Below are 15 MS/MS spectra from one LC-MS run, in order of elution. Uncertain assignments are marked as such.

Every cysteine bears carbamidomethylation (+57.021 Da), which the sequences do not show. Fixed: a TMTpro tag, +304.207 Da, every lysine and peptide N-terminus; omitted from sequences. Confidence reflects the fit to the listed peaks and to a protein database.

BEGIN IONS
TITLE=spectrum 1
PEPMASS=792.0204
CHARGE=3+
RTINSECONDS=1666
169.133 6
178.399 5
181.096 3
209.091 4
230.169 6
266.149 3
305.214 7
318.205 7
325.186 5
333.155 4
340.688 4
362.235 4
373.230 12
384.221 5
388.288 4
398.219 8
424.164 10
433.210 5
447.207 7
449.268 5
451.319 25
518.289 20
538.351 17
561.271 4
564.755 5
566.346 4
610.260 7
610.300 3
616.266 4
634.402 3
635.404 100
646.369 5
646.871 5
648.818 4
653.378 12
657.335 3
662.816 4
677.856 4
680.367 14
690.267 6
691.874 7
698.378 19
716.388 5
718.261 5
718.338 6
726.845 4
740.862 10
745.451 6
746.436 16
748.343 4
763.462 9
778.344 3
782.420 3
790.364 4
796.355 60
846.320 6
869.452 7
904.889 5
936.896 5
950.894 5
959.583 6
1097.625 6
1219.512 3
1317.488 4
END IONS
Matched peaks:
451.32  y1
538.35  y2
635.40  y3
318.21  y3 2+
763.46  y4
959.58  y6
740.86  y10 2+
362.24  b1
449.27  b2
616.27  b3
745.45  y4-H2O
746.44  y4-NH3
373.23  y4-H2O 2+
691.87  y10-H3PO4 2+
518.29  b3-H3PO4
796.36  b5-H3PO4
1317.49  b9-H3PO4
325.19  int(PVQ)
718.26  int(PPCS(ph)PV)
305.21  intact tag
Sequence: GSS(ph)PT(ph)PPCS(ph)PVQPSK (0.98)

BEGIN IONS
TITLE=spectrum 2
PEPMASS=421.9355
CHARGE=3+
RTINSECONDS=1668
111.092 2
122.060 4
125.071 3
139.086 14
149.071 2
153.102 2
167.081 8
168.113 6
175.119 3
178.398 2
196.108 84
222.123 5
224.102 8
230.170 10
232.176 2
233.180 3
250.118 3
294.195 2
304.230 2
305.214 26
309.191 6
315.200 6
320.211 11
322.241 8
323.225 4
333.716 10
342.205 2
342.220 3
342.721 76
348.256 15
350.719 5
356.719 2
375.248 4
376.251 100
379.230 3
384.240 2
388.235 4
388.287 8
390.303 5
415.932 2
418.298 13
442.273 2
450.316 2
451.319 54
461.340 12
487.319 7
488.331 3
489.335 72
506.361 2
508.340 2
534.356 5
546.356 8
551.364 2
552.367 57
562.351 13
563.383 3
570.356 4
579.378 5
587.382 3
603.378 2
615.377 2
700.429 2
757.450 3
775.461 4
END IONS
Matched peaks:
451.32  y1
552.37  y2
775.46  y5
388.24  y5 2+
376.25  b1
489.34  b2
546.36  b3
615.38  b4
534.36  y2-H2O
700.43  y4-H2O
350.72  y4-H2O 2+
757.45  y5-H2O
379.23  y5-H2O 2+
348.26  a1
461.34  a2
587.38  a4
415.93  precursor-H2O 3+
139.09  int(S(-h2o)P-CO)
149.07  int(S(-h2o)P-H2O)
167.08  int(S(-h2o)P)
224.10  int(GS(-h2o)P)
305.21  intact tag
Sequence: ALGS(-h2o)PTK (0.85)

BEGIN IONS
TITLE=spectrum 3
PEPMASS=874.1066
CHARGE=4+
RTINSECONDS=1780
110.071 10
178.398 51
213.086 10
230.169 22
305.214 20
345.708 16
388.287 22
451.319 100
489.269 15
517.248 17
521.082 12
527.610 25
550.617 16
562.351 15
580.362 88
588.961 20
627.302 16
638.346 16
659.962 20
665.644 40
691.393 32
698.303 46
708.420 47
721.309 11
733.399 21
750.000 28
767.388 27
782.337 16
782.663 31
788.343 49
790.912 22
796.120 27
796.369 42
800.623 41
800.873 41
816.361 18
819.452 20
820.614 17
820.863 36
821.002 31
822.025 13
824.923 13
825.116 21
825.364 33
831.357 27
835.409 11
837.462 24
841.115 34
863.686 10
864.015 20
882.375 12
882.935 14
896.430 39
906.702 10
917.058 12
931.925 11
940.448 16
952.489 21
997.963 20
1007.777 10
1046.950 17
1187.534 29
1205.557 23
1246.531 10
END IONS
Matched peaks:
451.32  y1
580.36  y2
708.42  y3
837.46  y4
952.49  y5
638.35  b3
767.39  b4
896.43  b5
517.25  b6 2+
733.40  b7 2+
489.27  b7 3+
790.91  b8 2+
527.61  b8 3+
931.93  b10 2+
659.96  b11 3+
1046.95  b12 2+
698.30  b12 3+
562.35  y2-H2O
691.39  y3-NH3
345.71  y3-H2O 2+
819.45  y4-H2O
882.94  b10-H3PO4 2+
940.45  b11-H3PO4 2+
997.96  b12-H3PO4 2+
110.07  immonium H
305.21  intact tag
Sequence: GFEEEHKDS(ph)DDDS(ph)S(ph)DDEQEK (0.98)

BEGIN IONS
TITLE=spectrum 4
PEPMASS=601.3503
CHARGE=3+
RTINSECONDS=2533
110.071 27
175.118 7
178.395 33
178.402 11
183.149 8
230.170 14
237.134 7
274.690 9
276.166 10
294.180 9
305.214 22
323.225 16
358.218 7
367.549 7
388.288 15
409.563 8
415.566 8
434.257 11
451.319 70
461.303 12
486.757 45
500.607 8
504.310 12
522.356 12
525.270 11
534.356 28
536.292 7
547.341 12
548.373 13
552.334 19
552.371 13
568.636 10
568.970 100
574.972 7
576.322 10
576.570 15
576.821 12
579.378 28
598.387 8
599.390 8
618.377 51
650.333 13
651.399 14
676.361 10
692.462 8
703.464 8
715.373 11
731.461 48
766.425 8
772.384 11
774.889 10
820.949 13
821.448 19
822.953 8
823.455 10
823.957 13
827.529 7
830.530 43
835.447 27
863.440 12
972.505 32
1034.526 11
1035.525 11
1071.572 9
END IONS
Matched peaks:
451.32  y1
651.40  y3
766.43  y4
835.45  y5
972.51  y6
486.76  y6 2+
1071.57  y7
536.29  y7 2+
434.26  b1
547.34  b2
618.38  b3
731.46  b4
830.53  b5
576.32  b8 2+
676.36  b10 2+
703.46  a4
110.07  immonium H
305.21  intact tag
576.82  b8 2+ 13C
Sequence: EIAIVHS(-h2o)DAEK (0.90)

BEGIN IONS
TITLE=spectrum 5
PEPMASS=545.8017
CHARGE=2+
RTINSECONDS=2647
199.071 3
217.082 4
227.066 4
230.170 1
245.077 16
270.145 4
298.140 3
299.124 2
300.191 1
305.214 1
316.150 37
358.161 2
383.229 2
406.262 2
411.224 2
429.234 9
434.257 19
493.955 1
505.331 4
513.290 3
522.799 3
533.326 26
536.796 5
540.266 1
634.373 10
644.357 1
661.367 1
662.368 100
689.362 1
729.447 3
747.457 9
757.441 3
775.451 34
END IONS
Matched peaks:
217.08  y2
316.15  y3
429.23  y4
434.26  b1
533.33  b2
662.37  b3
775.45  b4
199.07  y2-H2O
298.14  y3-H2O
411.22  y4-H2O
540.27  y5-H2O
644.36  b3-H2O
757.44  b4-H2O
406.26  a1
505.33  a2
634.37  a3
747.46  a4
536.80  precursor-H2O 2+
305.21  intact tag
Sequence: EVELVS(-h2o)E (0.85); alternatively EVELVSE(-h2o) (0.05)
The site of the modification is ambiguous.

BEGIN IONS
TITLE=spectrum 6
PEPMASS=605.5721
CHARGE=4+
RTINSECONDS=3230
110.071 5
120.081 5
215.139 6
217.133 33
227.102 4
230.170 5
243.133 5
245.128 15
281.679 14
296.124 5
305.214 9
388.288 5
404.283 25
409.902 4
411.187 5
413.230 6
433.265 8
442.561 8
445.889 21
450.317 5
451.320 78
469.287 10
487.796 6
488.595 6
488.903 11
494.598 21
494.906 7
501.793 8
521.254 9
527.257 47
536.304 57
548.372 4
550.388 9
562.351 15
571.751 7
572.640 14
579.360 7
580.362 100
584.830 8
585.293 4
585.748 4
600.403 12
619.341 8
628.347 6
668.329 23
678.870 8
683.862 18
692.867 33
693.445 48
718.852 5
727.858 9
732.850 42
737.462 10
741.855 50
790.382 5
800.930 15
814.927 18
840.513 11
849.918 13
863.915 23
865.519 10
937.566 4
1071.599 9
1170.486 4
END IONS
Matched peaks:
451.32  y1
580.36  y2
693.45  y3
840.51  y4
937.57  y5
469.29  y5 2+
404.28  b1
600.40  b3
737.46  b4
865.52  b5
433.27  b5 2+
501.79  b6 2+
585.29  b7 2+
741.86  b10 2+
494.91  b10 3+
790.38  b11 2+
527.26  b11 3+
863.92  b12 2+
562.35  y2-H2O
281.68  y2-H2O 2+
1071.60  b7-H3PO4
536.30  b7-H3PO4 2+
584.83  b8-H3PO4 2+
628.35  b9-H3PO4 2+
668.33  b9-H2O 2+
692.87  b10-H3PO4 2+
732.85  b10-H2O 2+
814.93  b12-H3PO4 2+
215.14  int(LE-CO)
217.13  int(PF-CO)
227.10  int(EP)
243.13  int(LE)
245.13  int(PF)
411.19  int(PSEP)
110.07  immonium H
120.08  immonium F
305.21  intact tag
Sequence: VPVHQHS(ph)PSEPFLEK (0.99)

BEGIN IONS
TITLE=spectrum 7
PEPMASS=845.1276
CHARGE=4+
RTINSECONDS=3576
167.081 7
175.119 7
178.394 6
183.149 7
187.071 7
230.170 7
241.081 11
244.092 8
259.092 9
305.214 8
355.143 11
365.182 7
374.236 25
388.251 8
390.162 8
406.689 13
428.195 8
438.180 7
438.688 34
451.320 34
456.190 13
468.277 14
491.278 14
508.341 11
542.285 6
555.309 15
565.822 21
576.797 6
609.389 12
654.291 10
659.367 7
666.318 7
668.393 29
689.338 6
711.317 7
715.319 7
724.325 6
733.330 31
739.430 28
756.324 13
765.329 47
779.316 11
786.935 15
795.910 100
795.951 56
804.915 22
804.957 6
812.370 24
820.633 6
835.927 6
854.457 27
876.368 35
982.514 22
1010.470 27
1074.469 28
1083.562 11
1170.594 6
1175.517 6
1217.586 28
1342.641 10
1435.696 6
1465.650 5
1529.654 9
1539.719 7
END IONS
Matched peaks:
175.12  y1
779.32  y6
390.16  y6 2+
876.37  y7
438.69  y7 2+
1074.47  y9
1175.52  y10
1529.65  y13
765.33  y13 2+
468.28  b1
555.31  b2
668.39  b3
739.43  b4
854.46  b5
982.51  b6
1083.56  b7
1170.59  b8
1342.64  b10
715.32  y6-CH4SO
812.37  y7-CH4SO
406.69  y7-CH4SO 2+
1010.47  y9-CH4SO
1465.65  y13-CH4SO
733.33  y13-CH4SO 2+
756.32  y13-H2O 2+
1539.72  b12-H3PO4
355.14  int(PPC)
456.19  int(PPCT)
654.29  int(PPCTPT)
305.21  intact tag
Sequence: YSLADQTSGDQS(ph)PLPPCTPTPPCAEM(ox)R at M+1 (0.95)

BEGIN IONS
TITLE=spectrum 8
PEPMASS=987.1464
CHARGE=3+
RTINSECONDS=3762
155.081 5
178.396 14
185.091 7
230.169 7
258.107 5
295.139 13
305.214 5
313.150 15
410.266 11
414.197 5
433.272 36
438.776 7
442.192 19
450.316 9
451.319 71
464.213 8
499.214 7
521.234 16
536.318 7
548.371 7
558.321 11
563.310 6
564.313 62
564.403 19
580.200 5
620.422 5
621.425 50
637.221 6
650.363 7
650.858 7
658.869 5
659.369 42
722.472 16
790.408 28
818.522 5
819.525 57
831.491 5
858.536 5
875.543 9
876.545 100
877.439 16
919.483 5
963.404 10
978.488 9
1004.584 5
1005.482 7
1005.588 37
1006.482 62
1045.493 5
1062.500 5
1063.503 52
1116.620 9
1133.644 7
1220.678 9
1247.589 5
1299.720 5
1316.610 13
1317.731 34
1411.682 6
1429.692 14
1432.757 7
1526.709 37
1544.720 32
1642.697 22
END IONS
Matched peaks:
451.32  y1
564.40  y2
621.43  y3
722.47  y4
819.53  y5
410.27  y5 2+
876.55  y6
438.78  y6 2+
1005.59  y7
1133.64  y8
1220.68  y9
1317.73  y10
659.37  y10 2+
1432.76  y11
433.27  b1
564.31  b2
790.41  b4
877.44  b5
1006.48  b6
1063.50  b7
1247.59  b9
1642.70  b12
858.54  y6-H2O
1116.62  y8-NH3
558.32  y8-H2O 2+
1299.72  y10-H2O
650.36  y10-H2O 2+
650.86  y10-NH3 2+
1045.49  b7-H2O
1316.61  b10-H3PO4
1429.69  b11-H3PO4
1544.72  b12-H3PO4
536.32  a2
978.49  a6
155.08  int(GP)
185.09  int(PS)
258.11  int(QE)
295.14  int(PSQ-H2O)
313.15  int(PSQ)
442.19  int(PSQE)
499.21  int(PSQEG)
580.20  int(PSS(ph)LD)
305.21  intact tag
Sequence: QMPESEGPSS(ph)LDPSQEGPTGLK (0.90); alternatively QMPESEGPS(ph)SLDPSQEGPTGLK (0.10)
The site of the modification is ambiguous.

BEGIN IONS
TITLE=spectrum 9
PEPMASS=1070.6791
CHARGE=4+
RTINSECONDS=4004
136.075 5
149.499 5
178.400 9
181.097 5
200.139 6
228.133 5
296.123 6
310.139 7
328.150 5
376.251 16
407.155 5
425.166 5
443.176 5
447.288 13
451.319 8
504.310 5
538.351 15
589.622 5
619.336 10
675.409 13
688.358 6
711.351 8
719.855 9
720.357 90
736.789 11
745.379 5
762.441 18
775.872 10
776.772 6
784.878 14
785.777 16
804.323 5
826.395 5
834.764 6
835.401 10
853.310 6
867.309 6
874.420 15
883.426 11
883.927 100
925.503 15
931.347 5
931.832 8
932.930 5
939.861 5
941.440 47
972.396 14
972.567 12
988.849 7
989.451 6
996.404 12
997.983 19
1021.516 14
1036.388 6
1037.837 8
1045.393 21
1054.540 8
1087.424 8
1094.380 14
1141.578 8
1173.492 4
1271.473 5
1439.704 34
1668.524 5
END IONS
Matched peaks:
451.32  y1
538.35  y2
675.41  y3
762.44  y4
925.50  y5
1054.54  y6
1141.58  y7
1439.70  y10
720.36  y10 2+
784.88  y11 2+
835.40  y12 2+
883.93  y13 2+
589.62  y13 3+
941.44  y14 2+
997.98  y15 2+
376.25  b1
447.29  b2
504.31  b3
619.34  b4
972.40  b7
1087.42  b8
711.35  y10-H2O 2+
775.87  y11-H2O 2+
826.40  y12-H2O 2+
932.93  y14-NH3 2+
688.36  b5-H3PO4
745.38  b6-H3PO4
874.42  b7-H3PO4
989.45  b8-H3PO4
1271.47  b10-H3PO4
1668.52  b13-H3PO4
200.14  int(NL-CO)
228.13  int(NL)
310.14  int(PTE-H2O)
328.15  int(PTE)
407.16  int(YEN)
443.18  int(DPTE)
136.08  immonium Y
Sequence: AAGDS(ph)GEDS(ph)DDS(ph)DYENLIDPTEPSNSEYSHSK (0.95)

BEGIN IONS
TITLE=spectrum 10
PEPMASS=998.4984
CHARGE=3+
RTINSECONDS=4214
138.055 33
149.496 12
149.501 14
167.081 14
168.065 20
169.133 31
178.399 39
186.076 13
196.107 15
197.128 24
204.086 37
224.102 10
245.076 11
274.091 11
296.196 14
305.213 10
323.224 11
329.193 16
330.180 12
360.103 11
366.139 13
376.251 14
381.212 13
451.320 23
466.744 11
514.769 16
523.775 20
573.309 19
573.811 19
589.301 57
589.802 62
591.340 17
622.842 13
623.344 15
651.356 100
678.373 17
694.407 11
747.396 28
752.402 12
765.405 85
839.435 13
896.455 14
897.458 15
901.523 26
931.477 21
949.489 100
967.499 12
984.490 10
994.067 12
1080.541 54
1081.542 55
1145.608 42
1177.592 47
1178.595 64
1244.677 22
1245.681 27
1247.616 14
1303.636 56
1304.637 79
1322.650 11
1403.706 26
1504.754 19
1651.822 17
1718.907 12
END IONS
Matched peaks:
329.19  y3
651.36  y6
752.40  y7
839.44  y8
896.46  y9
1080.54  y11
1177.59  y12
589.30  y12 2+
376.25  b1
591.34  b4
678.37  b5
765.41  b6
949.49  b8
1145.61  b10
1244.68  b11
1303.64  y14-H3PO4
747.40  b6-H2O
931.48  b8-H2O
169.13  int(PV-CO)
197.13  int(PV)
296.20  int(PVV)
381.21  int(PSPV)
305.21  intact tag
589.80  y12 2+ 13C
897.46  y9 13C
1081.54  y11 13C
1178.60  y12 13C
1245.68  b11 13C
1304.64  y14-H3PO4 13C
Sequence: AGGTSSPSPVVFTVGS(ph)PPSGSTPPQGPR at M+1 (0.98)

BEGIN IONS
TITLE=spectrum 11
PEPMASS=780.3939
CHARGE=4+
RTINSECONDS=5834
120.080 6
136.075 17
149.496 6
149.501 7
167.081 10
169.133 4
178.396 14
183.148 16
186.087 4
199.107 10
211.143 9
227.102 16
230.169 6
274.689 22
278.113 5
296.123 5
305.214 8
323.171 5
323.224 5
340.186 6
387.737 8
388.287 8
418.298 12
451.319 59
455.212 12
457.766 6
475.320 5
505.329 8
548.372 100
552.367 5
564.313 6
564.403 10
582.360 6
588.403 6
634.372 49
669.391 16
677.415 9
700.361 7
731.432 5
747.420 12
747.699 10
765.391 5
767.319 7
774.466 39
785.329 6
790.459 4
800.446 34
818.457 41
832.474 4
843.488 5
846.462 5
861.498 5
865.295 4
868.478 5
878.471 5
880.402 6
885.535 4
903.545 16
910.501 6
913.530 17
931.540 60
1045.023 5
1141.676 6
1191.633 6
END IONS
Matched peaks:
451.32  y1
548.37  y2
274.69  y2 2+
677.42  y3
774.47  y4
387.74  y4 2+
418.30  b1
505.33  b2
634.37  b3
818.46  b5
931.54  b6
1141.68  b8
843.49  y5-H3PO4
457.77  y6-H3PO4 2+
1191.63  y8-H3PO4
1045.02  y16-H3PO4 2+
800.45  b5-H2O
913.53  b6-H2O
790.46  a5
903.55  a6
183.15  int(LP-CO)
186.09  int(NA)
199.11  int(EP-CO)
211.14  int(LP)
227.10  int(EP)
278.11  int(YN)
340.19  int(PIE)
455.21  int(PIED)
136.08  immonium Y
305.21  intact tag
Sequence: LSEPSLPIEDSQDLYNAS(ph)PEPK at M+1 (0.90); alternatively LSEPSLPIEDS(ph)QDLYNASPEPK at M+1 (0.05)
The site of the modification is ambiguous.

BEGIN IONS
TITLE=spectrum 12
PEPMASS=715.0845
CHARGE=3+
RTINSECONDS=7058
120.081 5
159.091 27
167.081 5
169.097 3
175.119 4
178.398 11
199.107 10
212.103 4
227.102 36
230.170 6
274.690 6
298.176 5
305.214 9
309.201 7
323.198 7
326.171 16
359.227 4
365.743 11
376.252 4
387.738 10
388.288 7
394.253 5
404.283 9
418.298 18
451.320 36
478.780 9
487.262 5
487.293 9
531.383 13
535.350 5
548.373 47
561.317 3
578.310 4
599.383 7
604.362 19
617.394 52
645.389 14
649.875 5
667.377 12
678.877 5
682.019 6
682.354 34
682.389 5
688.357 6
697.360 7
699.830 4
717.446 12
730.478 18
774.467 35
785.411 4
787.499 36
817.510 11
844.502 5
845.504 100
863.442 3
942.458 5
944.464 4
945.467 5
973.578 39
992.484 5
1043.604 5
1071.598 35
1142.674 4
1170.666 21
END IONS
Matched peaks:
451.32  y1
548.37  y2
274.69  y2 2+
617.39  y3
309.20  y3 2+
730.48  y4
365.74  y4 2+
787.50  y5
394.25  y5 2+
973.58  y6
487.29  y6 2+
649.88  y9 2+
418.30  b1
604.36  b3
717.45  b4
774.47  b5
845.50  b6
1071.60  b8
1170.67  b9
599.38  y3-H2O
478.78  y6-NH3 2+
817.51  a6
1043.60  a8
1142.67  a9
167.08  int(S(-h2o)P)
169.10  int(AP)
199.11  int(PE-CO)
227.10  int(PE)
326.17  int(PEV)
682.35  int(PEVWGL)
159.09  immonium W
305.21  intact tag
Sequence: IGELGAPEVWGLS(-h2o)PK (0.90)

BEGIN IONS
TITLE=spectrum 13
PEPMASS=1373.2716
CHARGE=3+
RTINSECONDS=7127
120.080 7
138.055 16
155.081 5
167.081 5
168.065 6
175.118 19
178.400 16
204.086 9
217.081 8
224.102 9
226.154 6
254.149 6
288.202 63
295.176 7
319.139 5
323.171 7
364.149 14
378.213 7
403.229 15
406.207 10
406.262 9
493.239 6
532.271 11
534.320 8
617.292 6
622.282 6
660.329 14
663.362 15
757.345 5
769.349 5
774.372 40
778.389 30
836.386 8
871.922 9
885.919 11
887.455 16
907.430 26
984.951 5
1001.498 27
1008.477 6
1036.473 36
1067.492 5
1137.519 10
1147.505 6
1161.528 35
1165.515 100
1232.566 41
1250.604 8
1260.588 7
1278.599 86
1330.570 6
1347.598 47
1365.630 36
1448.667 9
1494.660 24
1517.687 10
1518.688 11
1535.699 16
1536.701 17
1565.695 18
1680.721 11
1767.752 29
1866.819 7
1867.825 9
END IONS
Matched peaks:
175.12  y1
288.20  y2
403.23  y3
532.27  y4
660.33  y5
774.37  y6
887.46  y7
1001.50  y8
1161.53  y9
1232.57  y10
1347.60  y11
1494.66  y12
1565.70  y13
1680.72  y14
1767.75  y15
1866.82  y16
406.26  b1
534.32  b2
663.36  b3
778.39  b4
907.43  b5
1036.47  b6
1165.52  b7
1278.60  b8
1365.63  b9
757.35  y6-NH3
1330.57  y11-NH3
1147.51  b7-H2O
1260.59  b8-H2O
1448.67  b10-H2O
1535.70  b11-H3PO4
1008.48  a6
1137.52  a7
1250.60  a8
155.08  int(PG)
217.08  int(SE)
254.15  int(PGV)
364.15  int(SEF)
617.29  int(PGVSEF)
120.08  immonium F
1536.70  b11-H3PO4 13C
1867.83  y16 13C
Sequence: TQEDEEEISTS(ph)PGVSEFVSDAFDACNLNQEDLR at M+2 (0.75); alternatively TQEDEEEISTSPGVS(ph)EFVSDAFDACNLNQEDLR at M+2 (0.15); alternatively TQEDEEEIST(ph)SPGVSEFVSDAFDACNLNQEDLR at M+2 (0.05)
The site of the modification is ambiguous.

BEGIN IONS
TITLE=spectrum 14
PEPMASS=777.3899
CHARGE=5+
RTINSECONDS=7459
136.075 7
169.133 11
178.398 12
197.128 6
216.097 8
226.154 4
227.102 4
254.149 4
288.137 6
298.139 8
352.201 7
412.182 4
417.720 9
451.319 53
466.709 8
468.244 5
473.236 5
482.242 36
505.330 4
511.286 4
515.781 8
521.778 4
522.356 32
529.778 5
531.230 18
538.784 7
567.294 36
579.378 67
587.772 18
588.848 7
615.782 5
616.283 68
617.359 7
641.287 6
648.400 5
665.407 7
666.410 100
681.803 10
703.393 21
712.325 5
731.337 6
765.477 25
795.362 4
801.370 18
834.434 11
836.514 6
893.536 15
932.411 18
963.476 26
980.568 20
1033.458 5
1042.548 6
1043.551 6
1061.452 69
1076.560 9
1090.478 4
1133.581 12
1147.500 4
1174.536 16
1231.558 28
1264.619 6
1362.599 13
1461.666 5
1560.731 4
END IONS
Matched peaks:
451.32  y1
522.36  y2
579.38  y3
666.41  y4
765.48  y5
836.51  y6
893.54  y7
980.57  y8
588.85  y10 2+
617.36  y11 2+
1133.58  y23 2+
505.33  b2
801.37  b4
932.41  b5
1061.45  b6
1174.54  b7
1231.56  b8
1362.60  b9
1461.67  b10
1560.73  b11
648.40  y4-H2O
703.39  b4-H3PO4
834.43  b5-H3PO4
963.48  b6-H3PO4
1076.56  b7-H3PO4
1264.62  b9-H3PO4
1033.46  a6
169.13  int(PV-CO)
197.13  int(PV)
216.10  int(TGG)
227.10  int(PE)
254.15  int(GPV)
288.14  int(GMV)
298.14  int(PEA)
511.29  int(PVSGAV)
136.08  immonium Y
Sequence: SLS(ph)EMEIGMVVGGPEASAAATGGYGPVSGAVSGAK (0.95)

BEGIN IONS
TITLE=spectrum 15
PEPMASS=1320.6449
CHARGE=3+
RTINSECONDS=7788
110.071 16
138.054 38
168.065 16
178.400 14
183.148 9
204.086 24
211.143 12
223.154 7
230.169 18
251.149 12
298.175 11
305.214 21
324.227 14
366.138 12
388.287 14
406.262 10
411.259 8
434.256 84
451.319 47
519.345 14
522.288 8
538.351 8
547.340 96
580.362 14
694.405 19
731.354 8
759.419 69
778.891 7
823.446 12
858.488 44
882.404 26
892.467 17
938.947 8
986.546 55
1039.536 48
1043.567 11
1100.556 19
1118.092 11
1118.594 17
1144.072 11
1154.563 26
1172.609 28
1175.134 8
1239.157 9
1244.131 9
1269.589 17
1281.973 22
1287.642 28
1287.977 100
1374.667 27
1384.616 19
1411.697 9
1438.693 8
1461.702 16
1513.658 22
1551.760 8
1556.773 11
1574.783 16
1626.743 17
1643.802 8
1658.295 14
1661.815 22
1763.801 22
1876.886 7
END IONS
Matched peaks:
451.32  y1
580.36  y2
694.41  y3
823.45  y4
434.26  b1
547.34  b2
759.42  b4
858.49  b5
986.55  b6
1043.57  b7
1172.61  b8
1374.67  b10
1461.70  b11
1574.78  b12
1661.82  b13
1118.09  b18 2+
1239.16  b20 2+
1411.70  b23 2+
892.47  y5-H3PO4
1039.54  y6-H3PO4
1154.56  y7-H3PO4
1269.59  y8-H3PO4
1384.62  y9-H3PO4
1513.66  y10-H3PO4
1626.74  y11-H3PO4
1763.80  y12-H3PO4
882.40  y12-H3PO4 2+
1876.89  y13-H3PO4
938.95  y13-H3PO4 2+
1100.56  y16-H3PO4 2+
1144.07  y17-H3PO4 2+
1244.13  y19-H3PO4 2+
1551.76  y25-H3PO4 2+
1556.77  b12-H2O
1643.80  b13-H2O
406.26  a1
519.35  a2
1287.64  precursor-H3PO4 3+
183.15  int(LP-CO)
211.14  int(LP)
223.15  int(LH-CO)
251.15  int(LH)
298.18  int(ISP)
324.23  int(PLL)
411.26  int(ISPL)
110.07  immonium H
305.21  intact tag
1118.59  b18 2+ 13C
1287.98  precursor-H3PO4 3+ 13C
Sequence: ELPDVQGESDSISPLLLHLEDDDFS(ph)ENEK at M+1 (0.99)

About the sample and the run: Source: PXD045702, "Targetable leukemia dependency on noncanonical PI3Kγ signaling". Organism: Homo sapiens. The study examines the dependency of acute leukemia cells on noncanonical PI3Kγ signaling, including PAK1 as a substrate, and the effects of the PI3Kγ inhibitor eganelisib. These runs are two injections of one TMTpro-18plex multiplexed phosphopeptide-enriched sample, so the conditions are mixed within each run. Protease used: trypsin. Acquisition: HCD on Orbitrap Fusion Lumos.